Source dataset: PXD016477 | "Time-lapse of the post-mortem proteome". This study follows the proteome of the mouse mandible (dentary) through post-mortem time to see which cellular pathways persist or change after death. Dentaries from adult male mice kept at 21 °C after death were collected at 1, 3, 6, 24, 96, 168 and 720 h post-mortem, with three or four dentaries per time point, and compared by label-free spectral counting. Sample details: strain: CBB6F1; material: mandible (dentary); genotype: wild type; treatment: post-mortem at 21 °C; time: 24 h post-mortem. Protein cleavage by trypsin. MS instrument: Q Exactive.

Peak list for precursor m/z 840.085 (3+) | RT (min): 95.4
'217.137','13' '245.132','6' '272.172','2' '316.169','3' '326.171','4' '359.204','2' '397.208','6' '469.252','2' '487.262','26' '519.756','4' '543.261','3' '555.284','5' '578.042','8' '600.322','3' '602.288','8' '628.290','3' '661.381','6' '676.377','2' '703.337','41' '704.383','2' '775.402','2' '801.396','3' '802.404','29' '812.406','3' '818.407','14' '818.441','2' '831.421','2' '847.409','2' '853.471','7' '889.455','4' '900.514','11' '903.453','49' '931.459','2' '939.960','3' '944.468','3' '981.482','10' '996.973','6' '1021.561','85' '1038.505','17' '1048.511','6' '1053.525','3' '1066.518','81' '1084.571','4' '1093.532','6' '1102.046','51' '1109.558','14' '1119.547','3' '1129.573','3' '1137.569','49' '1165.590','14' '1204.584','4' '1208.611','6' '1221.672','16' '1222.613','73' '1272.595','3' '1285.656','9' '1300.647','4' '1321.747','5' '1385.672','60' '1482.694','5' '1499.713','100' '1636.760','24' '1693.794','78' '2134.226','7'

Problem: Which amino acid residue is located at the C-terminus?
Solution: That is arginine (R).

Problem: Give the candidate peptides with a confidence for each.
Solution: MLAPLDALGHNYGVYTVTDQSPR
Estimated confidence: 99%
Alternative assignments: n/a

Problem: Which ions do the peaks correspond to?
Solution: 1499.71 y13, 1066.52 y9, 1693.79 y15, 1222.61 y11, 1385.67 y12, 1102.05 y20^2, 903.45 y8, 1137.57 y21^2, 703.34 y6, 802.40 y7, 487.26 y4, 1636.76 y14, 1165.59 y10, 217.14 a2, 602.29 y5, 1093.53 y20-NH3^2, 245.13 b2, 996.97 y18^2, 397.21 int. APLD, 1048.51 y9-H2O, 1482.69 y13-NH3, 326.17 int. PLD, 1053.53 y19^2, 316.17 b3, 469.25 y4-H2O, 359.20 y3, 272.17 y2